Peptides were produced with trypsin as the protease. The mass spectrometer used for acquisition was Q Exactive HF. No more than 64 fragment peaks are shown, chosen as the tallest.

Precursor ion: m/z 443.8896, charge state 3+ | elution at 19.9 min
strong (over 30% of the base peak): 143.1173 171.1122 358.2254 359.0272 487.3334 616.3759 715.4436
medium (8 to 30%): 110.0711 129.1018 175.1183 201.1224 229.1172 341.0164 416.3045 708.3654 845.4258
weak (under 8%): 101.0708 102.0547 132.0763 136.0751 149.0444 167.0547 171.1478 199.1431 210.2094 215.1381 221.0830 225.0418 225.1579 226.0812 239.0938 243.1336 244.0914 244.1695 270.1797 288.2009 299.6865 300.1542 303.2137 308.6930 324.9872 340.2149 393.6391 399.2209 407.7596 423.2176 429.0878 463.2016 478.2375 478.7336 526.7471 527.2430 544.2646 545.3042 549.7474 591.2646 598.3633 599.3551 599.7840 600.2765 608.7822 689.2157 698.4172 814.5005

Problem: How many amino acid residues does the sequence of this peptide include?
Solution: 10 amino acid residues.

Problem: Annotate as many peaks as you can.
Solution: y1 +R 175.12, y2 +I 288.20, y4 +EQ 545.30, y5 +Y 708.37, y6 +H 845.43, y6^2 423.22, y8^2 +NQ 544.26, y9^2 +E 608.78, b2 +IE 243.13, y7-H2O^2 478.24, y7-NH3^2 478.73, y9-H2O^2 599.78, y9-NH3^2 600.28, a2 215.14, immonium Q 101.07, immonium E 102.05, immonium H 110.07, immonium Y 136.08

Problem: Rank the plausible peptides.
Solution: IENQHYEQIR (very high, 99%)
Probable co-eluting peptide: AVVEALKR (2+, m/z 443.28): b2 171.11, b3 270.18, y2 303.21, b4 399.22, y4 487.33, y5 616.38, y6 715.44